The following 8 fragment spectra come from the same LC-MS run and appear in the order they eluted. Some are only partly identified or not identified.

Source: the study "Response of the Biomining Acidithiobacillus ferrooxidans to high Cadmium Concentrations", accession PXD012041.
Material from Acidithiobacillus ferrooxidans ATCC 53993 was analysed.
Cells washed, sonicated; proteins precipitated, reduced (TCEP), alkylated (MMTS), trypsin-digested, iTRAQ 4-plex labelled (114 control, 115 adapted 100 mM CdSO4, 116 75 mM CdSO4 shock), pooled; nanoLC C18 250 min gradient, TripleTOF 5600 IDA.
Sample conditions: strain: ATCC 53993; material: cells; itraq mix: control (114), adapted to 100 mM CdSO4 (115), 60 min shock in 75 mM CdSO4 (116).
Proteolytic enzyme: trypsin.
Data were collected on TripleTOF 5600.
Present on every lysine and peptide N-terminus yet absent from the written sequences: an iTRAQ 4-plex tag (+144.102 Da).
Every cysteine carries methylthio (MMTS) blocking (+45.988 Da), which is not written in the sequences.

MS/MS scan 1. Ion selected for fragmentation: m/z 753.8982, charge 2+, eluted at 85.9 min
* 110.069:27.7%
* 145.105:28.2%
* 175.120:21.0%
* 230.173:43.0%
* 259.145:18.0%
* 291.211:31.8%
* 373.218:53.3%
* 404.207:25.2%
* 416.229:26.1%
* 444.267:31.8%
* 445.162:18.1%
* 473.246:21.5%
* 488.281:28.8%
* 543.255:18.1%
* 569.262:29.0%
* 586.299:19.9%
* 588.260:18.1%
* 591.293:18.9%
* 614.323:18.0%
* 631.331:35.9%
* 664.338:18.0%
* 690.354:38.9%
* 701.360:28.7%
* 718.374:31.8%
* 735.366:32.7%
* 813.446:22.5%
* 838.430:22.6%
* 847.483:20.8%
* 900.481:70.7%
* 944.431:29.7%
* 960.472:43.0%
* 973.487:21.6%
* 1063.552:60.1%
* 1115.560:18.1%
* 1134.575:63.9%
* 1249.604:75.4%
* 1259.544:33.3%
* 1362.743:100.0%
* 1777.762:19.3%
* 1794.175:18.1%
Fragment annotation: 175.12 (y1) | 373.22 (b2) | 664.34 (b5) | 735.37 (b6) | 900.48 (y8) | 1063.55 (y9) | 1134.58 (y10) | 1249.60 (y11)
Plausible peptides:
1. IDAYGALNEQIR | almost certain, 99%
Protein match: DNA recombination protein RmuC (DN052_12500, A0A2W1K0X0)
Protein positions: 214-225

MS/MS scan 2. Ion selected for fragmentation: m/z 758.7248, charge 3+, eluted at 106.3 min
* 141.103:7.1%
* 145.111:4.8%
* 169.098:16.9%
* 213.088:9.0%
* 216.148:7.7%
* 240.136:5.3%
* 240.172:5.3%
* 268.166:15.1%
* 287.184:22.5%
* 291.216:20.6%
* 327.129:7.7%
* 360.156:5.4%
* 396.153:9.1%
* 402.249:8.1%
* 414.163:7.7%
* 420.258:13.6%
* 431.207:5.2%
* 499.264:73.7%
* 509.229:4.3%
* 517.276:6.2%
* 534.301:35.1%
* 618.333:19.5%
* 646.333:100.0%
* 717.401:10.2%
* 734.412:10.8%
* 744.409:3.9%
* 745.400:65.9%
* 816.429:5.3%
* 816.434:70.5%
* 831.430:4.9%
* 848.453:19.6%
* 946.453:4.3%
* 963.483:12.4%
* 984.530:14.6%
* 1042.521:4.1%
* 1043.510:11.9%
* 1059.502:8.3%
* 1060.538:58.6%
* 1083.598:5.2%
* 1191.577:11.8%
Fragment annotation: 141.10 (internal-AP-CO) | 169.10 (internal-AP) | 213.09 (internal-PD) | 216.15 (b1) | 240.14 (internal-APA) | 268.17 (internal-VAP) | 287.18 (b2) | 291.22 (y1) | 327.13 (internal-PDN) | 360.16 (internal-PDF) | 402.25 (y2-H2O) | 414.16 (internal-PDNS) | 420.26 (y2) | 499.26 (b4) | 517.28 (y3-NH3) | 534.30 (y3) | 618.33 (a5) | 646.33 (b5) | 717.40 (y5-NH3) | 734.41 (y5) | 745.40 (b6) | 816.43 (b7) | 831.43 (y6-NH3) | 848.45 (y6) | 946.45 (y7-NH3) | 963.48 (y7) | 984.53 (b9) | 1042.52 (y8-H2O) | 1043.51 (y8-NH3) | 1060.54 (y8) | 1083.60 (b10) | 1191.58 (y9)
Plausible peptides:
1. AAPDFVAPAVMPDNSINEK | almost certain, 99%
Protein match: Thioredoxin peroxidase (DN052_02080, A0A2W1KHJ0)
Protein positions: 8-26

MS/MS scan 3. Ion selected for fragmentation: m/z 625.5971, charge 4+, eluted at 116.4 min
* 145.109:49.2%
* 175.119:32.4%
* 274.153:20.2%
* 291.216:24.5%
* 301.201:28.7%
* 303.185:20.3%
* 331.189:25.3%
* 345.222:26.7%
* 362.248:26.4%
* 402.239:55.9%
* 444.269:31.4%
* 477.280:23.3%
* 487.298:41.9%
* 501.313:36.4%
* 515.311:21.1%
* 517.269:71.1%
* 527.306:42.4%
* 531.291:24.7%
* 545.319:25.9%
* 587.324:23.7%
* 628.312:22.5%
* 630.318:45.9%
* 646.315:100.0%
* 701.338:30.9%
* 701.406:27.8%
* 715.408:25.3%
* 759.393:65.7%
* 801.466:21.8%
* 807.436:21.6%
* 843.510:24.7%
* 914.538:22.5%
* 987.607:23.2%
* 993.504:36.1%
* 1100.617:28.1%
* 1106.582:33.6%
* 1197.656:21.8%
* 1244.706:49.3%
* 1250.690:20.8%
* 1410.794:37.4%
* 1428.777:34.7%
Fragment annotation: 145.11 (whole tag) | 175.12 (y1) | 274.15 (b1) | 487.30 (y4) | 715.41 (y6) | 987.61 (y7) | 1197.66 (b7)
Plausible peptides:
1. EIKFEFDTVDKLDVVNR | highly likely, 90%
Protein match: Ribulose bisphosphate carboxylase large chain 1 (cbbL1, P0C916)
Protein positions: 457-473

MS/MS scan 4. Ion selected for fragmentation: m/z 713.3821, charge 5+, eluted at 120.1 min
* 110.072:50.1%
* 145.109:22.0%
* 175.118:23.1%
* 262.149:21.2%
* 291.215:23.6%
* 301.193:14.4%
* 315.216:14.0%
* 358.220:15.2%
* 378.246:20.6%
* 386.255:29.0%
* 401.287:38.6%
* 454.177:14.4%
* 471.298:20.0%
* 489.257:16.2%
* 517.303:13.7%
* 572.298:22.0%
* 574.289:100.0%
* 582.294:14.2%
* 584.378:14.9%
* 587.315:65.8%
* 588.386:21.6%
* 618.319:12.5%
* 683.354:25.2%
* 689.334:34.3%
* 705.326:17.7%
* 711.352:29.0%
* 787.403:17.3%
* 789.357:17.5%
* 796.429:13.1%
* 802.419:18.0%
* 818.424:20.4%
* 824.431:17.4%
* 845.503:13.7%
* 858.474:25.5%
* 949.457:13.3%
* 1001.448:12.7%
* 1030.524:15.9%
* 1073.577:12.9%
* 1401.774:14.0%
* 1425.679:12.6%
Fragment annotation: 110.07 (immonium H) | 145.11 (whole tag) | 175.12 (y1) | 401.29 (y3) | 489.26 (internal-HLHT) | 574.29 (b5) | 683.35 (a6) | 711.35 (b6) | 787.40 (y14(2+)) | 824.43 (b7) | 858.47 (y7) | 1073.58 (y29(3+)) | 1401.77 (y12)
Plausible peptides:
1. LSGGDHLHTGTVVGKLEGDRASTQGWVDLLR | highly likely, 90%
Protein match: Ribulose bisphosphate carboxylase large chain 1 (cbbL1, B7JB30)
Protein positions: 313-343

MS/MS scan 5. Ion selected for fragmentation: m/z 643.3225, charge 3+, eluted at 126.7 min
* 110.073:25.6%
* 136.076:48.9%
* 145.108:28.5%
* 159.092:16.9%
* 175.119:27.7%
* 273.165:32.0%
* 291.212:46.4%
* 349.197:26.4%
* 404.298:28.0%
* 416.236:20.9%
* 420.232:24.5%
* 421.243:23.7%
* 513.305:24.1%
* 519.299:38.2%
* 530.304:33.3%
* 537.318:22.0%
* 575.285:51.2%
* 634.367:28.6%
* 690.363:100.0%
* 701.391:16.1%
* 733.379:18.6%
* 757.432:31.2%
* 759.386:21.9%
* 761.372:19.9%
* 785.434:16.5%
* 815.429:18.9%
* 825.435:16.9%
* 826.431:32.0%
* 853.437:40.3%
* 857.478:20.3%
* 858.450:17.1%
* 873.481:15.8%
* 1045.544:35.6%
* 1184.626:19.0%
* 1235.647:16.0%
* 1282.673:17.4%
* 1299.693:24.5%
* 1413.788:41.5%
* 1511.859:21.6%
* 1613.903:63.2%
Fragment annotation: 145.11 (whole tag) | 159.09 (immonium W) | 291.21 (y1) | 349.20 (b2) | 404.30 (y2) | 575.29 (b4) | 761.37 (b5)
Plausible peptides:
1. GFPEWVSMDTTELK | highly likely, 90%
Protein match: Small ribosomal subunit protein uS4 (rpsD, B5EM98)
Protein positions: 168-181

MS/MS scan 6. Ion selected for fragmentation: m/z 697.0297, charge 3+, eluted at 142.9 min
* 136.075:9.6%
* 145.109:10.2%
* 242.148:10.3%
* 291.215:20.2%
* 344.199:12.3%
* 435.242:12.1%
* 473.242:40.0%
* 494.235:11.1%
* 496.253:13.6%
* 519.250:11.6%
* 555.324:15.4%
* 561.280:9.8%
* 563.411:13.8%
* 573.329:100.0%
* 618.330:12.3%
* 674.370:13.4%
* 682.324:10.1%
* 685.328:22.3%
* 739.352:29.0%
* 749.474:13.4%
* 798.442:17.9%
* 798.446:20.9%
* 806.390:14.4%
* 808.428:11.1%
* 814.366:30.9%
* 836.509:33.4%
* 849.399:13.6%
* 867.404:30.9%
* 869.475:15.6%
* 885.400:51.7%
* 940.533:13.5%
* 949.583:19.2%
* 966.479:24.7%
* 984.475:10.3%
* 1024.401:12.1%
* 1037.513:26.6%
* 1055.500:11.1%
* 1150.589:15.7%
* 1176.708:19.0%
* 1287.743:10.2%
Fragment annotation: 145.11 (whole tag) | 291.22 (y1) | 519.25 (b4) | 618.33 (b5) | 806.39 (b7)
Plausible peptides:
1. STGEVMGIGASFGEAFLK | about even, 60%

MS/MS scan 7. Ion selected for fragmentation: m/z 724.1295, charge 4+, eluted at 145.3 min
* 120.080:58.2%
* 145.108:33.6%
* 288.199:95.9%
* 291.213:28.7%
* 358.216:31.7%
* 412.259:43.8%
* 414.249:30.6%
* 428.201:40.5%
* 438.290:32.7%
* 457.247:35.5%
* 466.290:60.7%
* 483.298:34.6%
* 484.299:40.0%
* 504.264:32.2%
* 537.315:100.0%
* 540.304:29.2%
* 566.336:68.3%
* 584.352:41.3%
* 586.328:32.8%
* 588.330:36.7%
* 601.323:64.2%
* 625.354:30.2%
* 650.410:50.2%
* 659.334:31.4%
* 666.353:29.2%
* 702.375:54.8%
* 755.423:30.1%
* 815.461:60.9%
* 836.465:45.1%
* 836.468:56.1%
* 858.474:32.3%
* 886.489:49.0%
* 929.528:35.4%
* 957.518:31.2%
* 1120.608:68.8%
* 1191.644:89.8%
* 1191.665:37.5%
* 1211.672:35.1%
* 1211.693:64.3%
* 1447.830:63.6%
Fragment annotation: 120.08 (immonium F) | 145.11 (whole tag) | 288.20 (y2) | 438.29 (a3) | 466.29 (b3) | 504.26 (y4) | 537.32 (b4) | 601.32 (y5) | 650.41 (b5) | 702.38 (y6) | 815.46 (y7) | 836.47 (b7) | 886.49 (y8) | 957.52 (y9) | 1120.61 (b10) | 1191.67 (b11)
Plausible peptides:
1. IAHAIGELGNAPLFADDSAALTPTDLR | highly likely, 90%

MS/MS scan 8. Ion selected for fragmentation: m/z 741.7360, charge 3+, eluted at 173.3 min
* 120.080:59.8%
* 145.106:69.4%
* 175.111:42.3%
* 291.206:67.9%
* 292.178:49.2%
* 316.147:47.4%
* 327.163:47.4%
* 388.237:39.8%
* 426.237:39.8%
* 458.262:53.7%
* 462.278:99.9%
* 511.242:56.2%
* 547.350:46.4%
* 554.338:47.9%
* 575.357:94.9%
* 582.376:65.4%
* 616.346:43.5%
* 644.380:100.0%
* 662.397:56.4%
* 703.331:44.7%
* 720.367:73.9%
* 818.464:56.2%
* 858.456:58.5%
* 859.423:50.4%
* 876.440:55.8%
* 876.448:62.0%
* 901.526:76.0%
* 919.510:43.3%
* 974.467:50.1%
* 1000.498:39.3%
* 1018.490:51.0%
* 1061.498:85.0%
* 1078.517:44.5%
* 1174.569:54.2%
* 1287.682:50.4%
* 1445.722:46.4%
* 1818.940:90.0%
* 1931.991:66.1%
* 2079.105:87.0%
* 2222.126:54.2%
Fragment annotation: 120.08 (immonium F) | 292.18 (b1) | 316.15 (internal-ISD) | 462.28 (b3) | 575.36 (b4) | 644.38 (b5-H2O) | 662.40 (b5) | 858.46 (y7-H2O) | 859.42 (y7-NH3) | 876.45 (y7) | 901.53 (b8-H2O) | 974.47 (y8-NH3) | 1061.50 (y9-NH3) | 1078.52 (y9) | 1174.57 (y10-NH3) | 1445.72 (y13-NH3) | 1818.94 (y17) | 1931.99 (y18)
Plausible peptides:
1. FLGLSVGTIISDLSSEERR | highly likely, 90%
Protein match: Protein translocase subunit SecA (secA, B5ELD9)
Protein positions: 149-167